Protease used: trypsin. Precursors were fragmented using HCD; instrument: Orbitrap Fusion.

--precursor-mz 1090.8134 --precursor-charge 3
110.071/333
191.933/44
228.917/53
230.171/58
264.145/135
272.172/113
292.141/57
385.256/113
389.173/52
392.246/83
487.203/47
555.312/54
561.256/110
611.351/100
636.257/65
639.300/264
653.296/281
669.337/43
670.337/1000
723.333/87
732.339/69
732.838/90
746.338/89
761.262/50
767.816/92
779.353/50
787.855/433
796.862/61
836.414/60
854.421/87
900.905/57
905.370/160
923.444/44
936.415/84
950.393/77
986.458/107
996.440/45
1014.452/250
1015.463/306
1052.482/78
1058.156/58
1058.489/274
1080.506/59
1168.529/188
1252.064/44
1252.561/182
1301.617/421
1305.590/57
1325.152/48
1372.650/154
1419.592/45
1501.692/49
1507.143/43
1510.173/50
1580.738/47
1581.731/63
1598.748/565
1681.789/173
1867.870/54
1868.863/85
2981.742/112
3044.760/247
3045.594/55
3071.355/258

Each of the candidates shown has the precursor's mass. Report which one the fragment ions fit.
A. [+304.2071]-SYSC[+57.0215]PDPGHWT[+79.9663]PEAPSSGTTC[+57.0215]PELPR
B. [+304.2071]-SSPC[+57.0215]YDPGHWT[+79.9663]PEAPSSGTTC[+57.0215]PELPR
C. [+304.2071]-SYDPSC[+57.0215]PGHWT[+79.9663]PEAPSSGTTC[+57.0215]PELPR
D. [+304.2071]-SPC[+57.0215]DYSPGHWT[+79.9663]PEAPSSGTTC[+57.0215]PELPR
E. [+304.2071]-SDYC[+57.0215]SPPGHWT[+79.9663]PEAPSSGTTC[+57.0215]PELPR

C: [+304.2071]-SYDPSC[+57.0215]PGHWT[+79.9663]PEAPSSGTTC[+57.0215]PELPR. The number of matched b and y ions is 14 for A, 13 for B, 16 for C, 13 for D and 14 for E.

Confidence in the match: 99%
Annotation:
272.172	y2
385.256	y3
611.351	y5
1301.617	y12
1372.650	y13
1501.692	y14
1598.748	y15
392.246	b1
555.312	b2
670.337	b3
854.421	b5
1014.452	b6
1168.529	b8
1305.590	b9
653.296	b9^2
746.338	b10^2
1580.738	y15-18
1581.731	y15-17
1681.789	y16-98
1867.870	y17-98
1252.064	y23-98^2
836.414	b5-18
996.440	b6-18
787.855	b11-98^2
900.905	b13-98^2
936.415	b14-98^2
986.458	a6
1058.156	parent-98^3
292.141	internal-PGH
636.257	internal-PSC[+57.0215]PGH
110.071	immonium H
1015.463	b6+i
1868.863	y17-98+i